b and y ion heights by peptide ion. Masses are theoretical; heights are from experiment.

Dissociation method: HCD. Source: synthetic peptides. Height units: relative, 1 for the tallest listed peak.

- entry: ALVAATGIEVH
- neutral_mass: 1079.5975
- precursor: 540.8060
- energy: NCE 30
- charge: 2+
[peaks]
156.077=0.270 <y1>;185.128=1.000 <b2>;255.145=0.240 <y2>;284.197=0.490 <b3>;355.234=0.190 <b4>;363.693=0.020 <y7²⁺>;384.188=0.180 <y3>;426.271=0.060 <b5>;448.745=0.040 <y9²⁺>;497.272=0.070 <y4>
527.319=0.010 <b6>;554.293=0.350 <y5>;655.341=0.490 <y6>;726.378=0.630 <y7>;797.415=0.820 <y8>;896.484=0.350 <y9>
$$$$

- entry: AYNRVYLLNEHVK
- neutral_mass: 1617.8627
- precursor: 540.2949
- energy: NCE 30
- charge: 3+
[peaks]
147.113=0.250 <y1>;235.108=0.125 <b2>;246.181=0.125 <y2>;253.130=0.125 <b4²⁺>;313.666=0.062 <y5²⁺>;383.240=0.188 <y3>;384.195=0.125 <b6²⁺>;426.751=0.375 <y7²⁺>;440.737=0.062 <b7²⁺>;505.252=0.125 <b4>
512.283=0.188 <y4>;604.320=0.438 <b5>;626.326=0.812 <y5>;687.352=0.062 <b11²⁺>;692.888=0.875 <y11²⁺>;739.410=1.000 <y6>;767.383=0.812 <b6>;774.420=0.438 <y12²⁺>;852.494=0.500 <y7>;880.468=0.812 <b7>
993.552=0.125 <b8>;1015.557=0.125 <y8>
$$$$

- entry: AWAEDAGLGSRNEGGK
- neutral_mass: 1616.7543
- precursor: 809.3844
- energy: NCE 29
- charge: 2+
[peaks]
258.124=1.000 <b2>;261.156=0.300 <y3>;329.161=0.300 <b3>;458.203=0.100 <b4>;523.273=0.300 <y11²⁺>;573.230=0.100 <b5>;580.786=0.100 <y12²⁺>;645.308=0.400 <y13²⁺>;680.826=1.000 <y14²⁺>;747.374=0.100 <y7>
773.866=0.300 <y15²⁺>;804.396=0.700 <y8>;917.480=0.300 <y9>;974.501=0.700 <y10>;1045.538=0.700 <y11>;1160.565=0.500 <y12>;1289.608=0.400 <y13>;1357.613=0.200 <b13>;1360.645=0.800 <y14>
$$$$

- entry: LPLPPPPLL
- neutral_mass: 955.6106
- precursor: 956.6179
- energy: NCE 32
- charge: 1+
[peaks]
211.144=0.140 <b2>;342.239=0.080 <y3>;421.281=0.110 <b4>;439.292=0.470 <y4>;518.334=0.050 <b5>;536.344=0.430 <y5>;615.386=0.060 <b6>;633.397=1.000 <y6>
$$$$

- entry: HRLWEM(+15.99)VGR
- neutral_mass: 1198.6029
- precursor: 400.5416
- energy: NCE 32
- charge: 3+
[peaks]
147.587=0.290 <b2²⁺>;166.108=0.032 <y3²⁺>;175.119=0.371 <y1>;204.129=0.129 <b3²⁺>;232.140=0.855 <y2>;294.167=0.581 <b2>;297.169=0.581 <b4²⁺>;331.209=1.000 <y3>;361.690=0.919 <b5²⁺>;407.251=0.323 <b3>
435.208=0.194 <b6²⁺>;478.244=0.242 <y4>;531.779=0.161 <y8²⁺>;593.331=0.436 <b4>;607.287=0.129 <y5>;722.373=0.371 <b5>;793.366=0.016 <y6>;869.409=0.048 <b6>
$$$$

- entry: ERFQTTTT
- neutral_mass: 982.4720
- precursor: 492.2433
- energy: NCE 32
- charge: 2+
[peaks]
120.066=0.900 <y1>;221.113=0.780 <y2>;281.143=0.110 <b4²⁺>;433.219=0.130 <b3>;561.278=0.830 <b4>;662.326=0.690 <b5>;763.373=1.000 <b6>;864.421=0.430 <b7>
$$$$

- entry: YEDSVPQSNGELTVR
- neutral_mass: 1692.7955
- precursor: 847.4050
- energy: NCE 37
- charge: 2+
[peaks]
175.119=0.070 <y1>;274.187=0.020 <y2>;293.113=0.270 <b2>;375.235=0.030 <y3>;408.140=0.130 <b3>;488.319=0.080 <y4>;495.172=0.060 <b4>;550.788=0.050 <y10²⁺>;674.383=0.050 <y6>;788.426=0.050 <y7>
875.458=0.150 <y8>;1003.517=0.060 <y9>;1100.569=1.000 <y10>;1199.638=0.030 <y11>;1286.670=0.030 <y12>;1401.697=0.020 <y13>
$$$$

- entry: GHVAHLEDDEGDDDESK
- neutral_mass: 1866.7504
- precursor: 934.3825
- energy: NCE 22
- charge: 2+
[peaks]
195.088=0.370 <b2>;234.145=0.510 <y2>;294.156=0.870 <b3>;363.187=0.260 <y3>;365.193=0.810 <b4>;478.214=0.350 <y4>;502.252=0.400 <b5>;593.241=0.410 <y5>;615.336=0.540 <b6>;744.379=0.310 <b7>
765.290=0.270 <y7>;817.814=0.360 <b15²⁺>;837.342=0.660 <y15²⁺>;859.406=0.580 <b8>;861.330=0.410 <b16²⁺>;894.332=0.660 <y8>;974.433=0.720 <b9>;1009.359=1.000 <y9>;1103.475=0.290 <b10>;1253.429=0.760 <y11>
1275.524=0.350 <b12>;1366.513=0.300 <y12>;1390.551=0.600 <b13>;1503.572=0.860 <y13>;1505.578=0.350 <b14>;1574.609=0.640 <y14>;1634.620=0.390 <b15>
$$$$

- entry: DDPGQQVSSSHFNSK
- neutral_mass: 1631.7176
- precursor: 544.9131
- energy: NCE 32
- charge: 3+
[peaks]
147.113=0.100 <y1>;231.061=0.367 <b2>;234.145=0.133 <y2>;316.661=0.133 <y5²⁺>;348.188=0.133 <y3>;360.177=0.067 <y6²⁺>;403.693=0.067 <y7²⁺>;447.209=0.200 <y8²⁺>;495.256=0.300 <y4>;496.743=0.167 <y9²⁺>
560.773=0.167 <y10²⁺>;624.802=0.067 <y11²⁺>;632.315=0.200 <y5>;653.313=0.633 <y12²⁺>;701.839=1.000 <y13²⁺>;719.347=0.200 <y6>;806.379=0.267 <y7>;893.411=0.766 <y8>;992.480=0.300 <y9>;1120.538=0.133 <y10>
$$$$

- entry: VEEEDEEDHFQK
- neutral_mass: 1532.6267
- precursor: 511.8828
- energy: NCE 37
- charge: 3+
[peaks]
138.089=0.020 <y2²⁺>;147.113=0.730 <y1>;229.118=1.000 <b2>;275.171=0.350 <y2>;280.153=0.090 <y4²⁺>;337.666=0.070 <y5²⁺>;358.161=0.050 <b3>;402.188=0.050 <y6²⁺>;422.240=0.780 <y3>;466.709=0.100 <y7²⁺>
524.223=0.220 <y8²⁺>;559.299=0.740 <y4>;588.744=0.090 <y9²⁺>;630.239=0.090 <b10²⁺>;653.265=0.040 <y10²⁺>;674.326=0.470 <y5>;803.368=0.420 <y6>;932.411=0.280 <y7>;1047.438=0.460 <y8>;1176.480=0.180 <y9>
1305.523=0.010 <y10>
$$$$

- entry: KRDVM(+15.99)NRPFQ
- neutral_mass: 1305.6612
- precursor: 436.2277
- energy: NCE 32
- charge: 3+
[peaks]
147.076=1.000 <y1>;200.619=0.198 <b3²⁺>;285.203=0.055 <b2>;294.145=0.187 <y2>;323.671=0.044 <b5²⁺>;391.198=0.176 <y3>;400.230=0.483 <b3>;458.743=0.374 <b7²⁺>;507.269=0.143 <b8²⁺>;547.299=0.154 <y4>
580.803=1.000 <b9²⁺>;646.334=0.044 <b5>;661.342=0.604 <y5>;808.377=0.099 <y6>
$$$$

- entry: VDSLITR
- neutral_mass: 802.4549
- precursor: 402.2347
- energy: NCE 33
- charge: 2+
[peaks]
175.119=0.180 <y1>;215.103=0.260 <b2>;276.167=0.130 <y2>;302.135=0.060 <b3>;389.251=0.380 <y3>;502.335=0.160 <y4>;589.367=1.000 <y5>;704.394=0.850 <y6>
$$$$

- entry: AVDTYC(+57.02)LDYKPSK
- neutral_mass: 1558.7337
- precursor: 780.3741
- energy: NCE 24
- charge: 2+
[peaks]
147.113=0.140 <y1>;171.113=0.260 <b2>;286.140=0.150 <b3>;331.198=0.780 <y3>;387.187=0.160 <b4>;459.293=0.180 <y4>;550.251=0.170 <b5>;622.356=0.380 <y5>;637.808=0.300 <y10²⁺>;695.321=1.000 <y11²⁺>
710.281=0.140 <b6>;737.383=0.340 <y6>;850.467=0.220 <y7>;1010.498=0.720 <y8>;1173.561=0.360 <y9>;1274.609=0.140 <y10>;1389.635=0.350 <y11>
$$$$

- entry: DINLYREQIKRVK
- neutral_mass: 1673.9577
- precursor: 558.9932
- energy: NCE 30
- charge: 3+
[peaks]
147.113=0.020 <y1>;229.118=0.110 <b2>;343.161=0.090 <b3>;456.245=0.010 <b4>;528.835=0.040 <y8²⁺>;530.377=0.030 <y4>;610.367=0.280 <y9²⁺>;643.461=0.020 <y5>;666.909=0.230 <y10²⁺>;723.931=1.000 <y11²⁺>
$$$$